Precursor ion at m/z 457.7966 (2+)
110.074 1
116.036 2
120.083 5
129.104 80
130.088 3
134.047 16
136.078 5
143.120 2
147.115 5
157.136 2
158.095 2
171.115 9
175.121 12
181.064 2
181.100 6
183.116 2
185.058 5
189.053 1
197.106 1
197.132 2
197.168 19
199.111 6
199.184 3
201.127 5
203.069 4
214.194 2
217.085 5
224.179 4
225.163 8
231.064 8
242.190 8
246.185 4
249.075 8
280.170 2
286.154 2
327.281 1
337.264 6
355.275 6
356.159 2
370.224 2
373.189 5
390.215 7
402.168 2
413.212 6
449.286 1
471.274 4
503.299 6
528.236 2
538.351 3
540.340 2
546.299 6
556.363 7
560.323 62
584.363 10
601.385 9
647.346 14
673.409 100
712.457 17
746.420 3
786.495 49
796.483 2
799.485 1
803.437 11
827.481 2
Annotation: {"175.121": "y1", "390.215": "y3", "503.299": "y4", "560.323": "y5", "673.409": "y6", "786.495": "y7", "242.190": "b2", "355.275": "b3", "158.095": "y1-NH3", "286.154": "y2-NH3", "373.189": "y3-NH3", "224.179": "b2-H2O", "225.163": "b2-NH3", "337.264": "b3-H2O", "214.194": "a2", "327.281": "a3", "449.286": "precursor-NH3(2+)", "143.120": "IG-CO internal", "171.115": "IG internal", "183.116": "IS-H2O internal", "201.127": "IS internal"}
Peptide: KLIGISQR
Match confidence: almost certain
Other contenders: none found
Modifications: none
Formula: C40H75N13O11
Monoisotopic mass: 913.5709 Da
Measured neutral mass: 913.579 Da
Order taken from the database: S6-Q7

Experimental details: The sample comes from Homo sapiens. Fragmentation | HCD.